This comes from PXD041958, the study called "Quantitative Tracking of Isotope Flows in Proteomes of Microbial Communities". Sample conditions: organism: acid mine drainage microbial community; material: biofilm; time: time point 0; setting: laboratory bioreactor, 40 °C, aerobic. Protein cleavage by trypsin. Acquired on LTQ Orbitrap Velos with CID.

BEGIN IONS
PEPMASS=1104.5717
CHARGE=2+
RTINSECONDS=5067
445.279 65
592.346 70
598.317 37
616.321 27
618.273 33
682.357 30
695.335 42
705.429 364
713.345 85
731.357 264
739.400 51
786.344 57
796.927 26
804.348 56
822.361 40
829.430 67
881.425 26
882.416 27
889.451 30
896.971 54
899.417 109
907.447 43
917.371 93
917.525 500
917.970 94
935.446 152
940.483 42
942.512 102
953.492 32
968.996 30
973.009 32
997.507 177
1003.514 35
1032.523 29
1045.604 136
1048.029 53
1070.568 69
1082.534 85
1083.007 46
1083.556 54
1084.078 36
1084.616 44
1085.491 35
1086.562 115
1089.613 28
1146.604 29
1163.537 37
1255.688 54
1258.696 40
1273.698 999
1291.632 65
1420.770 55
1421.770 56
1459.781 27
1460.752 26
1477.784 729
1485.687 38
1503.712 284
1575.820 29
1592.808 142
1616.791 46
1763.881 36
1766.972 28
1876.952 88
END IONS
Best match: ITGGSSIDGFPMKPDLFIQGK
Confidence in the match: 0.99
Could also be: n/a
Elemental formula: C100H158N24O30S
Calculated mass: 2207.1296 Da
Share of listed intensity explained: 67%
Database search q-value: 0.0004
Observed mass: 2207.129 Da
Matched peaks: 445.279 [y4]; 592.346 [y5]; 598.317 [b7-H2O]; 682.357 [int(PMKPDL)]; 705.429 [y6]; 713.345 [b8-H2O]; 731.357 [b8]; 739.400 [y13++]; 896.971 [y16++]; 907.447 [a10]; 935.446 [b10]; 940.483 [y17++]; 968.996 [y18++]; 997.507 [y19++]; 1045.604 [y9]; 1048.029 [y20++]; 1163.537 [b12]; 1255.688 [y11-H2O]; 1273.698 [y11]; 1291.632 [b13]; 1420.770 [y12]; 1421.770 [y12 iso1]; 1459.781 [y13-H2O]; 1460.752 [y13-NH3]; 1477.784 [y13]; 1485.687 [b15-H2O]; 1503.712 [b15]; 1592.808 [y14]; 1616.791 [b16]; 1763.881 [b17]; 1876.952 [b18]